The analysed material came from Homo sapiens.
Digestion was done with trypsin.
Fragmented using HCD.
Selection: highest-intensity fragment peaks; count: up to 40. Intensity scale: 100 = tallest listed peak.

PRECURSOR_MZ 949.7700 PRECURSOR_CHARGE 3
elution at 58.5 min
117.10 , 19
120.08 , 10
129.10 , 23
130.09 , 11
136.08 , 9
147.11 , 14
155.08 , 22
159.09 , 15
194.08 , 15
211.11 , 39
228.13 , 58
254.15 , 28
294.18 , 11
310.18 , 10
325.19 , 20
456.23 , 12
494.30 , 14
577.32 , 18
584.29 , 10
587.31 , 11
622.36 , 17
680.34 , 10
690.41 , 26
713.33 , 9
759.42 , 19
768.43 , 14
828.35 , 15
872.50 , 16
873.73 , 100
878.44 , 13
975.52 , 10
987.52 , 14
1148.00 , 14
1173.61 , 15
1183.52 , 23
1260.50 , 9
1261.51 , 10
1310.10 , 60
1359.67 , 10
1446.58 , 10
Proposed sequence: VQPGVAMQEDMWDADWDLHQSLFK as its M+1 isotope - 90%
Modifications: none; Molecular formula: C127H184N32O39S2; Bond coverage: 13 of 23; Protein: Transmembrane protein 131 (TMEM131, Q92545); Residues: 766-789; Protein's organism: Homo sapiens; Measured neutral mass: 2846.288 Da (M+1 peak); Order not fixed by the main ion series: V1-Q2, G4-V5, M7-D13, A14-D15, S21-L22
Assignments: immonium F 120.08; y1-H2O 129.10; y1-NH3 130.09; y1 147.11; PG internal 155.08; immonium W 159.09; b2-NH3 211.11; b2 228.13; PGV internal 254.15; y2 294.18; b3 325.19; PGVAM internal 456.23; y4 494.30; PGVAMQ internal 584.29; y9 2+ 587.31; y5 622.36; y11 2+ 680.34; y6 759.42; y7 872.50; y22 3+ 873.73; y8 987.52; y18 2+ 1148.00; y9 1173.61; y19 2+ 1183.52; y22 2+ 1310.10; y11 1359.67